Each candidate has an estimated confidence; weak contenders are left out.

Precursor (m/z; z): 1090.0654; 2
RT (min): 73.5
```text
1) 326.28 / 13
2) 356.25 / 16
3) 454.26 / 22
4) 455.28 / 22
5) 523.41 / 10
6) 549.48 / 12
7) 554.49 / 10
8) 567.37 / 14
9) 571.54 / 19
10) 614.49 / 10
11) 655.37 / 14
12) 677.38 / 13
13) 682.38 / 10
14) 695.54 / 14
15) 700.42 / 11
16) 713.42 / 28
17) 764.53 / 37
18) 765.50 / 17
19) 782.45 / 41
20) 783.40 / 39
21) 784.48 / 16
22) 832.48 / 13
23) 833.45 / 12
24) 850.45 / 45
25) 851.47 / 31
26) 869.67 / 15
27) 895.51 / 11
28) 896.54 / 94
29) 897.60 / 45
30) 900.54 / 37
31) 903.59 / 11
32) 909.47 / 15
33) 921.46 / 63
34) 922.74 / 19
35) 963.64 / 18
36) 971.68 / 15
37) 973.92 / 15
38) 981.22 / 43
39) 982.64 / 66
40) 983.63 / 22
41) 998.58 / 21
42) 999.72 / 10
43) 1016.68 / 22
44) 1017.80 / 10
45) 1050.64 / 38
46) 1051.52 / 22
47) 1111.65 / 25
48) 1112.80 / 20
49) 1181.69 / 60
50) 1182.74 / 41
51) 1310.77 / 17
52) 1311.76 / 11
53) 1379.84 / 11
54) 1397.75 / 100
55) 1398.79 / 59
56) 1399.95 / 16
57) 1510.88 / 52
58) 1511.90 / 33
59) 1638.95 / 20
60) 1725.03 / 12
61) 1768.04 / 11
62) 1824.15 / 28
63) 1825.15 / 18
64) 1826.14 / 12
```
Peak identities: 356.25 = y3 +HAE, 455.28 = y4 +V, 554.49 = y5 +V, 655.37 = y6 +T, 900.54 = y9 +GST, 971.68 = y10 +A, 1181.69 = y12 +LP, 1310.77 = y13 +E, 1397.75 = y14 +S, 1510.88 = y15 +I, 1638.95 = y16 +K, 1768.04 = y17 +E, 982.64 = y19(2+) +PV, 782.45 = b7, 869.67 = b8 +S, 998.58 = b9 +E, 1111.65 = b10 +L, 1725.03 = b17, 1824.15 = b18 +V, 981.22 = b19(2+) +H, 1016.68 = b20(2+) +A, 1379.84 = y14-H2O, 523.41 = b5-H2O, 764.53 = b7-H2O, 999.72 = b9 13C, 1112.80 = b10 13C, 1182.74 = y12 13C, 1311.76 = y13 13C, 1398.79 = y14 13C, 1511.90 = y15 13C, 1825.15 = b18 13C
Suggested sequence: SQPVEKISELPAGSTTVVHAE
Conf.: 99%
Formula: C94H155N25O34; Theoretical neutral mass: 2178.1168 Da; Matched intensity: 55%; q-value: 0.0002; Source protein: Nascent polypeptide-associated complex subunit alpha (egd2, P87147); Location: 5-25; Taxon: Schizosaccharomyces pombe; Order taken from the database: S1-Q2, P3-V4, G13-T15

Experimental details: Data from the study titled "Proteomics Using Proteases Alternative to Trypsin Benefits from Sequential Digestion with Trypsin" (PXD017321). Species: Schizosaccharomyces pombe OY26. Recorded for this sample: strain: oy26; material: whole cell lysate; extract: in-gel digest with GluC. The protease used was Glu-C. Instrument = LTQ Orbitrap Elite; fragmentation = CID. The fragment scans are low resolution (about ±0.5 m/z).